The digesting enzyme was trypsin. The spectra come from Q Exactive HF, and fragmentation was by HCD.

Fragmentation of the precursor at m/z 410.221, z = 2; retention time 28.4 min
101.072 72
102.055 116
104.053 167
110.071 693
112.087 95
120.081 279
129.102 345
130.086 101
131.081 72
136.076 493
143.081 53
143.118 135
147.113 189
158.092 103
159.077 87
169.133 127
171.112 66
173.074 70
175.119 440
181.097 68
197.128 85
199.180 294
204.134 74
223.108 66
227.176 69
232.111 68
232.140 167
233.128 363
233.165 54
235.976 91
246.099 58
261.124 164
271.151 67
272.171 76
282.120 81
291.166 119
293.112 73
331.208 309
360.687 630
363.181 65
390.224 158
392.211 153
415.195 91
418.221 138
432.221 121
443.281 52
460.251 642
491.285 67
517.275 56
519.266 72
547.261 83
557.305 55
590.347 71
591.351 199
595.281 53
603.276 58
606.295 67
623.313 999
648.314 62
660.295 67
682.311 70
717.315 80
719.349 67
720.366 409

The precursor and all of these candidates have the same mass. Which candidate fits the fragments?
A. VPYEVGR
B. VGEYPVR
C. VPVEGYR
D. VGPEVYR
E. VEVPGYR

Candidate A, VPYEVGR. Number of matched b and y ions: 8 for A, 3 for B, 5 for C, 3 for D and 3 for E.

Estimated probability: 99%
Fragment ions: [(623.313, "y5"), (460.251, "y4"), (360.687, "y6(2+)"), (136.076, "Imm-Y"), (175.119, "y1"), (720.366, "y6"), (233.128, "int(PY-CO)"), (331.208, "y3"), (232.140, "y2"), (261.124, "int(PY)"), (169.133, "a2"), (102.055, "Imm-E"), (158.092, "y1-NH3"), (112.087, "Imm-R-NH3"), (197.128, "b2"), (293.112, "int(YE)")]